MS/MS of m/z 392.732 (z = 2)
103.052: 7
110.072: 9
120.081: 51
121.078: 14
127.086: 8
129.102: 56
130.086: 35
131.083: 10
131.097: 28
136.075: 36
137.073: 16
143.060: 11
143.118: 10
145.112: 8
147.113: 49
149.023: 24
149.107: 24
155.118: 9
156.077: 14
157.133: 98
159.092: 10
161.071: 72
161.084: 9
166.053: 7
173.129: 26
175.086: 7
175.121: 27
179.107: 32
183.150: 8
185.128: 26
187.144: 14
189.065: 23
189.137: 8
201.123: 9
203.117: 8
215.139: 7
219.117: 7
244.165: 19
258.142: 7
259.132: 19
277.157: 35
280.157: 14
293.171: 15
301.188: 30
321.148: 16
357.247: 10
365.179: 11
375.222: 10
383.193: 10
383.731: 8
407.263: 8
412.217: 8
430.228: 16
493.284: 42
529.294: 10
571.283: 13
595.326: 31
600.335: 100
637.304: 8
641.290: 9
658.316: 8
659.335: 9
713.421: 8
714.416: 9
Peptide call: ALAVEGPK, probability 70%; else AIAVEGPK, probability 30%
Precursor neutral mass: 783.449 Da
Assignments under the best match:
- 129.102: y1-18
- 130.086: y1-17
- 147.113: y1
- 157.133: a2
- 185.128: b2
- 244.165: y2
- 301.188: y3
- 383.193: internal-VEGP
- 412.217: y4-18
- 430.228: y4
- 529.294: y5
- 600.335: y6
- 713.421: y7

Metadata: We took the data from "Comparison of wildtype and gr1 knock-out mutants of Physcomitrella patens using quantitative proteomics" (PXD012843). The sample material stems from Physcomitrium patens. Sample conditions: material: protonema; treatment: high light; time: 1 h; mixed genotypes: wild type background (plastid roGFP2 sensor line) and gr1 knockout. The protease here was trypsin. The spectra come from Q Exactive, and fragmentation was by HCD.